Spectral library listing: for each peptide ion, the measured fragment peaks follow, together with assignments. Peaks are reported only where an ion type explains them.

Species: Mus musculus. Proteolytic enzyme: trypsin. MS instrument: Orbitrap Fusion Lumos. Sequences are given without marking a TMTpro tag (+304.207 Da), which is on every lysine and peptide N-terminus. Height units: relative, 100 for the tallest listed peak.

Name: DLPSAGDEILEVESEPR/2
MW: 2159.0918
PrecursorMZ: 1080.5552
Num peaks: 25
175.118 10 y1+
255.145 16 y2-NH3+
272.172 66 y2+
305.214 12 whole tag
420.241 100 b1+
428.177 4 internal PSAGD
488.246 26 y4+
505.330 15 a2+
533.325 47 b2+
557.220 5 internal PSAGDE
716.357 21 y6+
845.395 6 y7+
958.486 9 y8+
960.496 14 b7+
1071.564 18 y9+
1089.541 17 b8+
1182.594 6 y10-H2O+
1200.610 41 y10+
1372.661 12 y12+
1443.698 9 y13+
1530.732 11 y14+
1609.764 6 y15-H2O+
1627.779 56 y15+
1740.863 33 y16+
1888.941 6 b15+
How sure: near certain

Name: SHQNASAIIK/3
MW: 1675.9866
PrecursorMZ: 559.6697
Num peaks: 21
110.071 15 immonium H
305.214 21 whole tag
392.246 20 b1+
451.319 100 y1+
501.310 13 a2+
511.293 9 b2-H2O+
529.304 53 b2+
564.403 81 y2+
629.368 10 a3+
657.363 63 b3+
677.486 29 y3+
743.410 13 a4+
748.523 23 y4+
771.406 91 b4+
835.554 20 y5+
842.443 55 b5+
906.592 8 y6+
911.464 60 b6-H2O+
929.474 30 b6+
982.502 38 b7-H2O+
1000.511 20 b7+
How sure: near certain

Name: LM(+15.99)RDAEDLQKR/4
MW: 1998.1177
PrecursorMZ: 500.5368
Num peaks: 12
175.119 32 y1+
305.214 23 whole tag
390.303 15 a1+
418.298 27 b1+
772.462 8 b4-CH4SO+
848.562 100 y4+
963.591 11 y5+
1087.568 76 b7-CH4SO+
1092.629 8 y6+
1151.565 28 b7+
1163.668 20 y7+
1278.693 16 y8+
How sure: near certain

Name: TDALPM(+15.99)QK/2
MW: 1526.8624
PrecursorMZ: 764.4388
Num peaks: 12
305.214 25 whole tag
406.261 11 b1+
451.320 34 y1+
521.289 48 b2+
579.376 10 y2+
592.326 56 b3+
677.416 23 a4+
705.409 71 b4+
759.468 100 y4-CH4SO+
823.466 43 y4+
872.557 8 y5-CH4SO+
943.585 13 y6-CH4SO+
How sure: near certain